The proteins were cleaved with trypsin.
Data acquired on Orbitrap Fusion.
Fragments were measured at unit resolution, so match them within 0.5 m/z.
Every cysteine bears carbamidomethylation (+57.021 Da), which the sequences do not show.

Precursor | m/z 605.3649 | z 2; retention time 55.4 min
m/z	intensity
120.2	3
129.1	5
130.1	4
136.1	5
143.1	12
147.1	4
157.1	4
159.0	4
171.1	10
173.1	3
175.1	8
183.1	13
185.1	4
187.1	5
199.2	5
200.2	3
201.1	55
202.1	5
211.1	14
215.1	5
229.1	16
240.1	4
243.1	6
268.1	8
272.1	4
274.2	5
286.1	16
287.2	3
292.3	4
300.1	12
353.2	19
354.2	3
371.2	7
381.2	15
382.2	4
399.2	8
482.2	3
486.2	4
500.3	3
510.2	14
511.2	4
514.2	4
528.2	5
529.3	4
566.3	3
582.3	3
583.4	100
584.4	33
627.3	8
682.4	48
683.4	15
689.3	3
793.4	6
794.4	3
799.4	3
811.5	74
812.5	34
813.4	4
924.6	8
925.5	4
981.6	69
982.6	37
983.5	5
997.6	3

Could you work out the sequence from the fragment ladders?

The precursor at m/z 605.3649, charge 2+, has a neutral mass of 1208.715 Da.

y series, read from the C-terminus, beginning at water plus a proton (19.018):
y1 175.1: +156.1 = R
y2 274.2: +99.1 = V
y4 486.2: +212.0 = tentatively D + P, or L/I + V, order unknown
y5 583.4: +97.2 = P
y6 682.4: +99.0 = V
y7 811.5: +129.1 = E
y9 981.6: +170.1 = tentatively A + V, or G + L/I, order unknown
Taking the last y ion from MH+ leaves 228.1 = tentatively D + L/I, or E + V, or M + P, or N + N, order unknown

b series read N-terminus first; origin at a proton (1.007):
b2 229.1: +228.1 = tentatively D + L/I, or E + V, or M + P, or N + N, order unknown
b3 300.1: +71.0 = A
b4 399.2: +99.1 = V
b5 528.2: +129.0 = E
b6 627.3: +99.1 = V

Together the steps give [228.1 Da]AVEVP[212.0 Da]VR, with each open stretch written as its mass.

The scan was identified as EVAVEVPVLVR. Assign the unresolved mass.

The gap of 228.1 is EV, calculated 228.111.
The gap of 212.0 is VL, calculated 212.152.
The peptide's calculated mass is 1208.713 Da.

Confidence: 99%
Fragment ions:
157.1 y(1)-18
175.1 y(1)
201.1 a(2)
211.1 b(2)-18
229.1 b(2)
272.1 a(3)
274.2 y(2)
292.3 y(5)(2+)
300.1 b(3)
371.2 a(4)
381.2 b(4)-18
399.2 b(4)
486.2 y(4)
500.3 a(5)
510.2 b(5)-18
511.2 b(5)-18 isotope
528.2 b(5)
566.3 y(5)-17
583.4 y(5)
584.4 y(5) isotope
627.3 b(6)
682.4 y(6)
683.4 y(6) isotope
793.4 y(7)-18
811.5 y(7)
812.5 y(7) isotope
981.6 y(9)
982.6 y(9) isotope